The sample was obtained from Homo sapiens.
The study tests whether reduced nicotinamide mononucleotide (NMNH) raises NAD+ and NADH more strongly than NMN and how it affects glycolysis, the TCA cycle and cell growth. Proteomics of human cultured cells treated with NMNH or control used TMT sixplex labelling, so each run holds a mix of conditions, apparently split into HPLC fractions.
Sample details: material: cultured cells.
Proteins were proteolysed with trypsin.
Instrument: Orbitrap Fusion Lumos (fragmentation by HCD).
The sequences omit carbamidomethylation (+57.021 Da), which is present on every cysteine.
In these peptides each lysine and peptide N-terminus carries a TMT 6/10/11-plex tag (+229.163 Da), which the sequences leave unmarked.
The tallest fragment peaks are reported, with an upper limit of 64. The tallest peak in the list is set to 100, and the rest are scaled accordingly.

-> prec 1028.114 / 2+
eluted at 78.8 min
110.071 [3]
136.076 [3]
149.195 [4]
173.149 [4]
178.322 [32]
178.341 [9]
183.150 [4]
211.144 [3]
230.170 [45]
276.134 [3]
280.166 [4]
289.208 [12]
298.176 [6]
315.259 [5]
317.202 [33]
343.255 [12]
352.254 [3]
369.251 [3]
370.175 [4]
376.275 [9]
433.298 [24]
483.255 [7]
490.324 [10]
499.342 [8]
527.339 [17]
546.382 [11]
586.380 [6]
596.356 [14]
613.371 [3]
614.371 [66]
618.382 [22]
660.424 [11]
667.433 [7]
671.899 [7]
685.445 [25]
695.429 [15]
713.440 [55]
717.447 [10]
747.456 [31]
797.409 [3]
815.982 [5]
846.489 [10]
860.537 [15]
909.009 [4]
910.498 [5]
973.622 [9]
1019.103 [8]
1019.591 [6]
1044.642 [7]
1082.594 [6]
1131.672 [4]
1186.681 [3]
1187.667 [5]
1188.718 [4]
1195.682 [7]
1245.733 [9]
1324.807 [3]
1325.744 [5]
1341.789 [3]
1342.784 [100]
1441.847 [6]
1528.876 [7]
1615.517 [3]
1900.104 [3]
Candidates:
  SPISVPGGSALISNLGK (near certain, 99%)
Modified residues: only the fixed ones
Formula: C86[13C]8H161N21[15N]2O27
Intensity explained: 76%
Bond coverage: 15 of 16
Species: Homo sapiens
Identified fragments: 1342.784 (y12) | 614.371 (b4) | 713.440 (b5) | 230.170 (cleaved tag) | 317.202 (b1) | 747.456 (y5) | 685.445 (a5) | 433.298 (y2) | 527.339 (b3) | 695.429 (b5-H2O) | 860.537 (y6) | 596.356 (b4-H2O) | 289.208 (a1) | 546.382 (y3) | 660.424 (y4) | 1245.733 (y11) | 376.275 (y1) | 973.622 (y7) | 1019.103 (p-H2O++) | 499.342 (a3) | 483.255 (int PGGSAL) | 671.899 (y12++) | 1195.682 (b11) | 1528.876 (y14) | 1044.642 (y8) | 1019.591 (p-NH3++) | 1082.594 (b10) | 298.176 (int PIS) | 1441.847 (y13) | 1325.744 (y12-NH3) | 183.150 (int PI-CO) | 280.166 (int PIS-H2O) | 1131.672 (y9) | 1188.718 (y10) | 211.144 (int PI)